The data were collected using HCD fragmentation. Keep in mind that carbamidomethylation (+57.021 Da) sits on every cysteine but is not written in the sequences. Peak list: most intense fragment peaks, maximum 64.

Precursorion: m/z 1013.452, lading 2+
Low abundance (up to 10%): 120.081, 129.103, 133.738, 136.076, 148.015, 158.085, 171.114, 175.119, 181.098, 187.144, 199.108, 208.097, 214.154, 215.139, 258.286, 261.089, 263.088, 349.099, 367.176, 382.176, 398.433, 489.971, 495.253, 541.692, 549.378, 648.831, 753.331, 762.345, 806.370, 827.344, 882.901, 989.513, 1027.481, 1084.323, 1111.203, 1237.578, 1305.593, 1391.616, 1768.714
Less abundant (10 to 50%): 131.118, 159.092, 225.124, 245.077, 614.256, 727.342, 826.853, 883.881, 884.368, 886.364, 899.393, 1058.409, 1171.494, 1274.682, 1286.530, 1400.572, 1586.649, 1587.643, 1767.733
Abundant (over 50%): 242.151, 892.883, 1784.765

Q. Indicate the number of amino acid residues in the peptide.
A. It has 17 residues.

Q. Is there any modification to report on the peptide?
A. No reportable modification.

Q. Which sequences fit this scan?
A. LQPTWNDLGDKYNSMED - very strong

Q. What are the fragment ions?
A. 263.088 [y2 +ED], 886.364 [y7], 1058.409 [y9 +GD], 1171.494 [y10 +L], 1286.530 [y11 +D], 1400.572 [y12 +N], 1586.649 [y13 +W], 1784.765 [y15 +PT], 892.883 [y15++], 242.151 [b2 +LQ], 245.077 [y2-H2O], 1767.733 [y15-NH3], 883.881 [y15-H2O++], 884.368 [y15-NH3++], 225.124 [b2-NH3], 214.154 [a2], 171.114 [internal LG], 181.098 [internal PT-H2O], 199.108 [internal PT], 261.089 [internal ME], 614.256 [internal PTWND], 727.342 [internal PTWNDL], 136.076 [immonium Y], 159.092 [immonium W], 1587.643 [y13 M+1]

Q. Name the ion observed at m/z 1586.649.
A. m/z 1586.649 is labelled y13, which refers to the last 13 residues (WNDLGDKYNSMED), charge 1+.

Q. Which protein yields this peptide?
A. Thioredoxin domain-containing protein 5 (TXNDC5, Q8NBS9), residues 95 to 111.